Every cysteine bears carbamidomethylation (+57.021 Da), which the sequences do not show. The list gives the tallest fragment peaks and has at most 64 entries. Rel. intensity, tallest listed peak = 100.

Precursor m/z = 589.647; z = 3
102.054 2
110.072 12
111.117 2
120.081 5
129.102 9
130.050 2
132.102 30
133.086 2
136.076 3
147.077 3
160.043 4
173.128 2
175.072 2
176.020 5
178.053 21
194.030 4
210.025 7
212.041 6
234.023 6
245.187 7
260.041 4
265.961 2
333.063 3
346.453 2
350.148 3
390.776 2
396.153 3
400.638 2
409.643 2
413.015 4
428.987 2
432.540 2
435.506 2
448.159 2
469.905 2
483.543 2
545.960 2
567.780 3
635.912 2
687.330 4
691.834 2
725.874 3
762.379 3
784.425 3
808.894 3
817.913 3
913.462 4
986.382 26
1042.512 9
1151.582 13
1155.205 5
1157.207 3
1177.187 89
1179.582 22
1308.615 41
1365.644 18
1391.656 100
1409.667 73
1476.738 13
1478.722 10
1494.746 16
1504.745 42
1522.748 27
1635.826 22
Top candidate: TLREQGVEEHETLLL
How sure: 0.99
Modifications: none | Elemental formula: C76H127N21O27 | Theoretical neutral mass: 1765.9210 Da | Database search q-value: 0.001 | From protein: Talin-1 (TLN1, Q9Y490) | Protein positions: 179-193 | Species: Homo sapiens | Precursor neutral mass: 1765.919 Da
Matched peaks: y1 at 132.102, y2 at 245.187, b7 at 784.425, b8 at 913.462, b9 at 1042.512, b10 at 1179.582, b11 at 1308.615, b12 at 1409.667, b13 at 1522.748, b14 at 1635.826, b12-H2O at 1391.656, b13-H2O at 1504.745, a10 at 1151.582, a13 at 1494.746, internal EEH at 396.153, Imm-E at 102.054, Imm-H at 110.072

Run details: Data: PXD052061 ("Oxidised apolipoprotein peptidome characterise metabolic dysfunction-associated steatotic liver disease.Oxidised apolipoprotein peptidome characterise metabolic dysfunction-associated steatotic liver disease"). The biological material was derived from Homo sapiens. Conditions of this sample: material: serum. These peptides were analyzed without prior protease digestion. Data were collected on Q Exactive.